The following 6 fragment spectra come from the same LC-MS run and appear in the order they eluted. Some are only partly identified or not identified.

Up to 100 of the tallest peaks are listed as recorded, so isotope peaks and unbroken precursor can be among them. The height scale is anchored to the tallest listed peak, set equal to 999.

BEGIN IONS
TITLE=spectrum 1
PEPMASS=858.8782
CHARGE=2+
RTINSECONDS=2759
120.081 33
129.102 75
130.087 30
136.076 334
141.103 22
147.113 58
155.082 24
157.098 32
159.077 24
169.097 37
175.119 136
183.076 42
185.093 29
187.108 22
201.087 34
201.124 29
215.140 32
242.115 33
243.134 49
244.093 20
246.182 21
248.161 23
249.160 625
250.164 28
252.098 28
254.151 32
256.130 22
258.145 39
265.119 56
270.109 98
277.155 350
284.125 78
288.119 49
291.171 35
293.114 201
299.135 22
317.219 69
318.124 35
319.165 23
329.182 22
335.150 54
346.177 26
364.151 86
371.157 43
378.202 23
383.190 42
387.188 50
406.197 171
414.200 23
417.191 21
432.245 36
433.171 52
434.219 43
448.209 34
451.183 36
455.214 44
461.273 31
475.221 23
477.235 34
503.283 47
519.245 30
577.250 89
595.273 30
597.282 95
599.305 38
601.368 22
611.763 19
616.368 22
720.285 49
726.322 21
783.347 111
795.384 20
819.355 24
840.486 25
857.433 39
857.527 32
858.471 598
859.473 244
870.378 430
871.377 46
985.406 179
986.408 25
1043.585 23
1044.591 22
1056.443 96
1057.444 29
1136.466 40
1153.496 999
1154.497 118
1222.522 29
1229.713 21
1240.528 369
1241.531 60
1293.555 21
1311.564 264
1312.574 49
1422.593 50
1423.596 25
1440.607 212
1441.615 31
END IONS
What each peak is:
  136.076 immonium Y
  141.103 int PA-CO
  157.098 int SP-CO
  159.077 int AS
  169.097 int PA
  175.119 y1
  185.093 int SP
  201.087 int Q[Deamidated]A
  249.160 a2
  250.164 a2 13C
  256.130 int ASP
  265.119 int YQ[Deamidated]-CO
  270.109 int Q[Deamidated]AS-H2O
  277.155 b2
  284.125 int PAD
  288.119 int Q[Deamidated]AS
  293.114 int YQ[Deamidated]
  318.124 y2-NH3
  335.150 y2
  364.151 int YQ[Deamidated]A
  371.157 int SPAD
  378.202 a3
  406.197 b3
  417.191 y3-NH3
  434.219 y3
  451.183 int YQ[Deamidated]AS
  477.235 b4
  577.250 y10²⁺
  597.282 y4
  611.763 y11-H2O²⁺
  726.322 y5
  783.347 y6
  870.378 y7
  871.377 y7 13C
  985.406 y8
  986.408 y8 13C
  1056.443 y9
  1057.444 y9 13C
  1136.466 y10-NH3
  1153.496 y10
  1154.497 y10 13C
  1222.522 y11-H2O
  1240.528 y11
  1241.531 y11 13C
  1293.555 y12-H2O
  1311.564 y12
  1312.574 y12 13C
  1422.593 y13-H2O
  1423.596 y13-H2O 13C
  1440.607 y13
  1441.615 y13 13C
Sequence: LYQ[Deamidated]ASPADSGEYVC[Carbamidomethyl]R (99%)
Error: -2.5 ppm
Residues whose order the peaks leave open: L1-Y2

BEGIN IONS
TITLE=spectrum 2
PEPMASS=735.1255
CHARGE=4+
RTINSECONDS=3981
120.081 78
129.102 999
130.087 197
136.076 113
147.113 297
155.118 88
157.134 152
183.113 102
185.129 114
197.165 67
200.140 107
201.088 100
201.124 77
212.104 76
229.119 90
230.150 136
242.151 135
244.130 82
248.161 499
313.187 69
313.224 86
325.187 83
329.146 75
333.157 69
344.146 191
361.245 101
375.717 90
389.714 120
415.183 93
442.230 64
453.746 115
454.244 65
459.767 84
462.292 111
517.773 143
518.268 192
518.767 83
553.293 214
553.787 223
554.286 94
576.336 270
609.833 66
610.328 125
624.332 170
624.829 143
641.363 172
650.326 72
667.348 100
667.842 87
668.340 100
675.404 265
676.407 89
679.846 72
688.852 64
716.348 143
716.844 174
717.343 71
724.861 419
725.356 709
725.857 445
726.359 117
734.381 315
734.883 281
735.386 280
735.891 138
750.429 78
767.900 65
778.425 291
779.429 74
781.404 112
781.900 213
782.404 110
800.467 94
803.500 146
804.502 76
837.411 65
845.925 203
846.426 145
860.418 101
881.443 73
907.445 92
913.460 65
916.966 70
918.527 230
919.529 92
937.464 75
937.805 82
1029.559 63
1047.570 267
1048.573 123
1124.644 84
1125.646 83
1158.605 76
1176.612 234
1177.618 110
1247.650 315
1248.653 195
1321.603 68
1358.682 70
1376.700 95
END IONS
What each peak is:
  129.102 y1-H2O
  130.087 y1-NH3
  147.113 y1
  157.134 int AL-CO
  183.113 b2-NH3
  185.129 int AL
  200.140 b2
  201.088 int EA
  201.124 int LD-CO
  229.119 int LD
  230.150 y2-H2O
  242.151 int LQ
  244.130 int DK
  248.161 y2
  313.187 int ALQ
  313.224 b3
  329.146 int QEA
  344.146 int LDD
  361.245 y3
  389.714 b7²⁺
  415.183 int ALDD
  442.230 int ALQE
  453.746 b8²⁺
  454.244 b8²⁺ 13C
  459.767 y8²⁺
  462.292 y4
  517.773 b9²⁺
  553.293 b10²⁺
  576.336 y5
  609.833 b11²⁺
  624.332 y11²⁺
  624.829 y11²⁺ 13C
  641.363 b6
  667.348 b12²⁺
  675.404 y6
  676.407 y6 13C
  679.846 y12-H2O²⁺
  688.852 y12²⁺
  716.348 b13-NH3²⁺
  716.844 b13-NH3²⁺ 13C
  717.343 b13-NH3²⁺ 13C2
  724.861 b13²⁺
  750.429 a7
  778.425 b7
  779.429 b7 13C
  781.404 b14²⁺
  803.500 y7
  804.502 y7 13C
  837.411 b15-NH3²⁺
  845.925 b15²⁺
  846.426 b15²⁺ 13C
  860.418 y15²⁺
  881.443 b16²⁺
  913.460 y24³⁺
  916.966 y16²⁺
  918.527 y8
  919.529 y8 13C
  1029.559 y9-H2O
  1047.570 y9
  1048.573 y9 13C
  1158.605 y10-H2O
  1176.612 y10
  1177.618 y10 13C
  1247.650 y11
  1248.653 y11 13C
  1358.682 y12-H2O
  1376.700 y12
Sequence: KALQEAHQQALDDLQ[Deamidated]AEEDKVNTLTK (99%)
Error: +0.1 ppm
Residues whose order the peaks leave open: K1-A2, Q4-A6

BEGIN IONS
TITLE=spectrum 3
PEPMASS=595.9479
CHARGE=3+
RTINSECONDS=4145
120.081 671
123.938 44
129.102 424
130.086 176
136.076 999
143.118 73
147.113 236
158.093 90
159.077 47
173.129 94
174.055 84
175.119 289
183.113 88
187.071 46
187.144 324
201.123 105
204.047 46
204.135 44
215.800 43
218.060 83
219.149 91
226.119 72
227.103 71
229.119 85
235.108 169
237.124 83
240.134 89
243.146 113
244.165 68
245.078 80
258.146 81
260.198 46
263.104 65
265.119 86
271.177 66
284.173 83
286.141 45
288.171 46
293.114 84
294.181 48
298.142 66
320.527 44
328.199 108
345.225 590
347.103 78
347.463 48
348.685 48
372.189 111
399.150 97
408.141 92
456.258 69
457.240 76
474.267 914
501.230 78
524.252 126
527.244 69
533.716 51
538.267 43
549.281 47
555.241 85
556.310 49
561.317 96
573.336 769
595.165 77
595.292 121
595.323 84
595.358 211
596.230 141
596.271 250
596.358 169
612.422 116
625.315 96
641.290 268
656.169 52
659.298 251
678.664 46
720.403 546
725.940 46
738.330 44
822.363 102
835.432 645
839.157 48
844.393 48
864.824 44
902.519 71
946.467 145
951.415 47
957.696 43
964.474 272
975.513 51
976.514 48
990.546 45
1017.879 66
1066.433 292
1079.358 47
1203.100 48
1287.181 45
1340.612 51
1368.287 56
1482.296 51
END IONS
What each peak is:
  120.081 immonium F
  136.076 immonium Y
  158.093 y1-NH3
  159.077 int GT
  175.119 y1
  187.071 int Q[Deamidated]G
  201.123 int VE-CO
  226.119 b2-NH3
  229.119 int VE
  235.108 int DF-CO
  237.124 int TY-CO
  240.134 int KE-H2O
  243.146 b2
  245.078 int ED
  258.146 int KE
  263.104 int DF
  265.119 int TY
  271.177 y2-NH3
  286.141 int VEG
  293.114 int YE
  328.199 y3-NH3
  345.225 y3
  372.189 b3
  408.141 int YED
  456.258 y4-H2O
  457.240 y4-NH3
  474.267 y4
  501.230 b4
  533.716 b9²⁺
  556.310 y5-NH3
  573.336 y5
  641.290 b6-H2O
  659.298 b6
  720.403 y6
  822.363 b7
  835.432 y7
  946.467 y8-H2O
  964.474 y8
  1066.433 b9
Sequence: NKEQ[Deamidated]GTYEDFVEGLR (95%)
Error: +0.1 ppm
Residues whose order the peaks leave open: N1-K2, G5-T6, G13-L14

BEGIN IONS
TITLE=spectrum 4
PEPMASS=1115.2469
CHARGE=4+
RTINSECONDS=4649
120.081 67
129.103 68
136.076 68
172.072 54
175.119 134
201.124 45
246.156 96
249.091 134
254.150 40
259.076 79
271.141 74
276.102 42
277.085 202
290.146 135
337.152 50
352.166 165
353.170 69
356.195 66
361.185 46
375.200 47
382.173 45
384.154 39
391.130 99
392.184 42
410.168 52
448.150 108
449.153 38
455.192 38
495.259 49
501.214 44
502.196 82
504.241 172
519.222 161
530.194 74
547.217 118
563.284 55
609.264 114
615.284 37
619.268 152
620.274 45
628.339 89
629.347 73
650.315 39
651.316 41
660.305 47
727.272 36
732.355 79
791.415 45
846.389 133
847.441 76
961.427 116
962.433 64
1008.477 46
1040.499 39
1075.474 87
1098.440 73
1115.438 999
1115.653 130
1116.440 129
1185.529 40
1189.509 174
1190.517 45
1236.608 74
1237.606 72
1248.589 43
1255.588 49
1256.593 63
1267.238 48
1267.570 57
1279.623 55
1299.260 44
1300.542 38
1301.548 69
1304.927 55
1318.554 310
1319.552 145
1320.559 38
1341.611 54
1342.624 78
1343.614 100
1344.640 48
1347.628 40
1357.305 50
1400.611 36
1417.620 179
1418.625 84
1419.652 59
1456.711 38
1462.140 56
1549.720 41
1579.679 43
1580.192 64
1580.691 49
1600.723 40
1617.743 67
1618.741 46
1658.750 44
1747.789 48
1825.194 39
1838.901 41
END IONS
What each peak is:
  172.072 int NG
  175.119 y1
  201.124 int SL
  246.156 y2
  249.091 a2
  259.076 b2-H2O
  271.141 int NGV
  277.085 b2
  356.195 int LGNA
  375.200 y3
  384.154 b4-CH4SO
  391.130 b3
  448.150 b4
  449.153 b4 13C
  504.241 y4
  519.222 a5
  530.194 b5-NH3
  547.217 b5
  619.268 y5
  620.274 y5 13C
  660.305 b6
  732.355 y6
  846.389 y7
  961.427 y8
  962.433 y8 13C
  1075.474 y9
  1189.509 y10
  1190.517 y10 13C
  1300.542 y11-H2O
  1318.554 y11
  1319.552 y11 13C
  1320.559 y11 13C2
  1400.611 y12-NH3
  1417.620 y12
  1418.625 y12 13C
  1579.679 y27²⁺
  1580.192 y27²⁺ 13C
  1580.691 y27²⁺ 13C2
  1600.723 y14-NH3
  1617.743 y14
  1618.741 y14 13C
Sequence: M[Oxidation]ENGVLGNALEGVHVEEEEGEKTEDESLVENNDNIDEEAR (90%)
Error: +0.3 ppm
Residues whose order the peaks leave open: M1-E2, G7-V13, H14-E26, S27-L28

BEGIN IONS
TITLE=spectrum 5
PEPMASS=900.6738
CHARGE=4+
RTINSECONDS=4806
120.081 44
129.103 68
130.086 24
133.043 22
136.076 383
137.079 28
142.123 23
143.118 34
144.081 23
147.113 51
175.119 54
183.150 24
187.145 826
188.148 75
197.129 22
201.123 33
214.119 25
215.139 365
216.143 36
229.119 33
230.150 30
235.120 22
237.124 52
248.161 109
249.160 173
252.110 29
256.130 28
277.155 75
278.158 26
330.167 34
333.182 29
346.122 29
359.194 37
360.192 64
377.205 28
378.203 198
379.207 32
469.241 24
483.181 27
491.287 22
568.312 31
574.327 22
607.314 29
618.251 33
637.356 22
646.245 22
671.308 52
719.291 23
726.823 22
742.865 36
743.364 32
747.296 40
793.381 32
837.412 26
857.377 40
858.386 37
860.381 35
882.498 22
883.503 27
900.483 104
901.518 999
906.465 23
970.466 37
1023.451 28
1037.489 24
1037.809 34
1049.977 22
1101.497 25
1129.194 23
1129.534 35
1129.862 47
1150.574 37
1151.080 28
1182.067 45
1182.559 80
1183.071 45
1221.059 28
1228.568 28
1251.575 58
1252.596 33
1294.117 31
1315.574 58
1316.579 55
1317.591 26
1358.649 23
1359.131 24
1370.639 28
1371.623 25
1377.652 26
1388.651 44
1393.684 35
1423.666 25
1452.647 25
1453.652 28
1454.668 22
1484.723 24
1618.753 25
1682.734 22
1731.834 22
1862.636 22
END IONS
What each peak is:
  120.081 immonium F
  129.103 y1-H2O
  130.086 y1-NH3
  133.043 immonium C(cam)
  136.076 immonium Y
  137.079 immonium Y 13C
  147.113 y1
  187.145 a2
  188.148 a2 13C
  197.129 b2-H2O
  214.119 int VN
  215.139 b2
  216.143 b2 13C
  230.150 y2-H2O
  235.120 int HP
  248.161 y2
  249.160 int LY-CO
  252.110 int NH
  256.130 int PSA
  277.155 int LY
  278.158 int LY 13C
  346.122 int C[Carbamidomethyl]AN
  359.194 y3-H2O
  360.192 b3-H2O
  377.205 y3
  378.203 b3
  379.207 b3 13C
  469.241 int PSAVN
  483.181 int C[Carbamidomethyl]ANH
  491.287 b4
  568.312 int PSAVNV
  574.327 b5-H2O
  607.314 y5-CH4SO
  671.308 y5
  726.823 y12²⁺
  793.381 y7-CH4SO
  857.377 y7
  858.386 y7 13C
  906.465 y8-CH4SO
  970.466 y8
  1129.194 y29³⁺
  1129.534 y29³⁺ 13C
  1129.862 y29³⁺ 13C2
  1182.067 y21²⁺
  1182.559 y21²⁺ 13C
  1183.071 y21²⁺ 13C2
  1251.575 y11-CH4SO
  1315.574 y11
  1316.579 y11 13C
  1317.591 y11 13C2
  1452.647 y12
  1453.652 y12 13C
  1454.668 y12 13C2
  1682.734 y14
Sequence: TLYLTYC[Carbamidomethyl]ANHPSAVNVLTEHSEELGEFM[Oxidation]ETK (90%)
Error: +1.8 ppm
Residues whose order the peaks leave open: T1-L2, T5-H10, P11-L17, T18-E19, S21-E23, G25-E26, F27-M28

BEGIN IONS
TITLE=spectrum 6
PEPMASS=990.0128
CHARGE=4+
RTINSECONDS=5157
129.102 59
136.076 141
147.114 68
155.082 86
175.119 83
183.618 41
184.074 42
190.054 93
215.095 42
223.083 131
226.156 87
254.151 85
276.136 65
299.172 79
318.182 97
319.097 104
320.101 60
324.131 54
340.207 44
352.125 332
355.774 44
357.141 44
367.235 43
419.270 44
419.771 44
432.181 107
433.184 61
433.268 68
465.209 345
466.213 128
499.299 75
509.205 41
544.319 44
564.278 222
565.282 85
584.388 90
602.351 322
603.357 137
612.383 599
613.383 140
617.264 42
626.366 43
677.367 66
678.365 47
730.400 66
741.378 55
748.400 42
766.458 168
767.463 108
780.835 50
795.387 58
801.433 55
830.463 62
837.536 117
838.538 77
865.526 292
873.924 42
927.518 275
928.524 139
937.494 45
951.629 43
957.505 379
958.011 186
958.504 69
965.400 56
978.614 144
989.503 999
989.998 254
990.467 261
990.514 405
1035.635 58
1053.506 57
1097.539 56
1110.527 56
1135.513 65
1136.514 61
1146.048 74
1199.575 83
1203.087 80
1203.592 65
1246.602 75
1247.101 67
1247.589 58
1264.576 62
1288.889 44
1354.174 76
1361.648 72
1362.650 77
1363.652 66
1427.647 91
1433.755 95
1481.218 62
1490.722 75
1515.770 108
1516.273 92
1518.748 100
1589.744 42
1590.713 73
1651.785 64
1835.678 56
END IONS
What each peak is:
  129.102 y1-H2O
  147.114 y1
  254.151 int PGV
  367.235 int LPGV
  433.268 b9²⁺
  499.299 b5
  584.388 a6
  602.351 y6
  603.357 y6 13C
  612.383 b6
  613.383 b6 13C
  626.366 b13²⁺
  766.458 b8
  767.463 b8 13C
  830.463 y8
  837.536 a9
  838.538 a9 13C
  865.526 b9
  927.518 y9
  928.524 y9 13C
  978.614 b10
  1035.635 b11
  1146.048 y20²⁺
  1203.087 y21²⁺
  1203.592 y21²⁺ 13C
  1246.602 y22²⁺
  1247.101 y22²⁺ 13C
  1481.218 y27-H2O²⁺
  1515.770 b28²⁺
  1516.273 b28²⁺ 13C
Sequence: RASAILPGVLGSETLSNEVFQESEEEKQ[Deamidated]PEVPSSLAK (25%); else RASAILPGVLGSETLSNEVFQ[Deamidated]ESEEEKQPEVPSSLAK (25%); else RASAILPGVLGSETLSNEVFQESEEEKQPEVPSSLAK with an M+1 precursor (20%); else RASAILPGVLGSETLSN[Deamidated]EVFQESEEEKQPEVPSSLAK (20%)

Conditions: Species sampled: Homo sapiens. The sample was digested using trypsin. Fragmentation mode: HCD.